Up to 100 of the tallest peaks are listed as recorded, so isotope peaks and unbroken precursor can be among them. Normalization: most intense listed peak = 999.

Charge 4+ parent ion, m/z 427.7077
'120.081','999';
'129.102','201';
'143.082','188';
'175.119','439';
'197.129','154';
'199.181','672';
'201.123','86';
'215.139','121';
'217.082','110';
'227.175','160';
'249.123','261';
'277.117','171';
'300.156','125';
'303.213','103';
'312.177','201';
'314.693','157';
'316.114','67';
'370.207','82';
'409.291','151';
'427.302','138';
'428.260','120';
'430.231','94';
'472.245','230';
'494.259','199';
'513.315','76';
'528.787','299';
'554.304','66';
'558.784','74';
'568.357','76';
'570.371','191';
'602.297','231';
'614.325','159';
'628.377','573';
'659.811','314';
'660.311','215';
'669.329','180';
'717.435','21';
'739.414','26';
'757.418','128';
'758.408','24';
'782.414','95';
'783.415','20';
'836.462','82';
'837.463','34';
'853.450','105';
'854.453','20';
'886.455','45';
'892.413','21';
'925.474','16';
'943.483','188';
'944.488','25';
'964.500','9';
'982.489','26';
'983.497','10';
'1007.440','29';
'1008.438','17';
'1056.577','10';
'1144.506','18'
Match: FELDSEQVRYEHR - very strong
Explained intensity: 37%; From protein: N-alpha-acetyltransferase 35, NatC auxiliary subunit (Naa35, Q6PHQ8); Observed mass: 1706.802 Da; Order not fixed by the main ion series: F1-E2, V8-E11
Peak identities: F immonium at 120.08; y1 at 175.12; a2 at 249.12; b2 at 277.12; y2 at 312.18; y6(2+) at 430.23; y7(2+) at 494.26; y8(2+) at 558.78; y9(2+) at 602.30; y10(2+) at 659.81; y10(2+) isotope at 660.31

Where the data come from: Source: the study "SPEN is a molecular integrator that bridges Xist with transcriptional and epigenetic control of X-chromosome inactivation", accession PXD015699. The sample was obtained from Mus musculus. The sample: material: nuclear extract; extract: GFP-trap immunoprecipitate. Digestion: trypsin. Which instrument and fragmentation? Q Exactive HF-X and HCD.